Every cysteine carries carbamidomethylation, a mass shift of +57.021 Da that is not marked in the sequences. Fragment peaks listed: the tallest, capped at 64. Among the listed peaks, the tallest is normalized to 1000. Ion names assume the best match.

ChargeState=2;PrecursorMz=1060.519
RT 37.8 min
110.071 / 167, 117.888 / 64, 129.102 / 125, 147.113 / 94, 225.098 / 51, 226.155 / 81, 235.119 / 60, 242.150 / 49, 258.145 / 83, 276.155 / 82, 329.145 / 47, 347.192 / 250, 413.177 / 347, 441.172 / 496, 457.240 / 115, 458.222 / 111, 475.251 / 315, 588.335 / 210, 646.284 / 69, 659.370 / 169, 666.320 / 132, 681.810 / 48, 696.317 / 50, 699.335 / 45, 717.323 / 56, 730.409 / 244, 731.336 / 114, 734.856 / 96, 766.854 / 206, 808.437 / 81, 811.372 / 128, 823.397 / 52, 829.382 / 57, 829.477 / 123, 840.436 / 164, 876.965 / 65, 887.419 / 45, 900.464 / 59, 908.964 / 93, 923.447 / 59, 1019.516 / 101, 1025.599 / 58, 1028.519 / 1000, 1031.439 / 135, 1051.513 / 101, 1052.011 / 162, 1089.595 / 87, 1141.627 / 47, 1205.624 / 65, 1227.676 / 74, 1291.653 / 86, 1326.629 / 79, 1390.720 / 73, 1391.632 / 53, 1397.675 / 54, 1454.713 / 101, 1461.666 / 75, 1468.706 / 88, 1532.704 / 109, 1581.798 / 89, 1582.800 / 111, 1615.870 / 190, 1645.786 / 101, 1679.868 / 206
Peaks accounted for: 147.113 -> y1 | 276.155 -> y2 | 347.192 -> y3 | 475.251 -> y4 | 588.335 -> y5 | 659.370 -> y6 | 730.409 -> y7 | 829.477 -> y8 | 1089.595 -> y10 | 1291.653 -> y12 | 1454.713 -> y13 | 1582.800 -> y14 | 1679.868 -> y15 | 840.436 -> y15 2+ | 908.964 -> y16 2+ | 441.172 -> b4 | 666.320 -> b6 | 829.382 -> b7 | 1031.439 -> b9 | 646.284 -> b11 2+ | 1461.666 -> b13 | 731.336 -> b13 2+ | 1532.704 -> b14 | 766.854 -> b14 2+ | 1645.786 -> b15 | 823.397 -> b15 2+ | 887.419 -> b16 2+ | 129.102 -> y1-H2O | 258.145 -> y2-H2O | 457.240 -> y4-H2O | 458.222 -> y4-NH3 | 1025.599 -> y10-CH4SO | 1390.720 -> y13-CH4SO | 1615.870 -> y15-CH4SO | 808.437 -> y15-CH4SO 2+ | 876.965 -> y16-CH4SO 2+ | 811.372 -> b7-H2O | 1326.629 -> b12-CH4SO | 1397.675 -> b13-CH4SO | 1468.706 -> b14-CH4SO | 1581.798 -> b15-CH4SO | 413.177 -> a4 | 1028.519 -> prec-CH4SO 2+ | 1051.513 -> prec-H2O 2+ | 1052.011 -> prec-NH3 2+ | 226.155 -> internal PK | 235.119 -> internal HP | 242.150 -> internal IQ | 329.145 -> internal QAE | 110.071 -> imm(H)
Candidate: STDHPKYSDM(+15.99)IVAAIQAEK
Estimated confidence: firm
Modified residues: oxidation on M10 | Molecular formula: C91H146N24O32S | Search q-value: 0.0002 | Protein match: Histone H1.0 (H1-0, P07305) | Location: 22-40

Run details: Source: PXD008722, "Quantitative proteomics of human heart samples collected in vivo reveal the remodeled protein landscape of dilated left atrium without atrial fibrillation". The sample was sourced from Homo sapiens. Sample details: material: right atrium biopsy; clinical group: mitral valve regurgitation; fraction: 11. For digestion, trypsin was used. Which instrument and fragmentation? Q Exactive and HCD.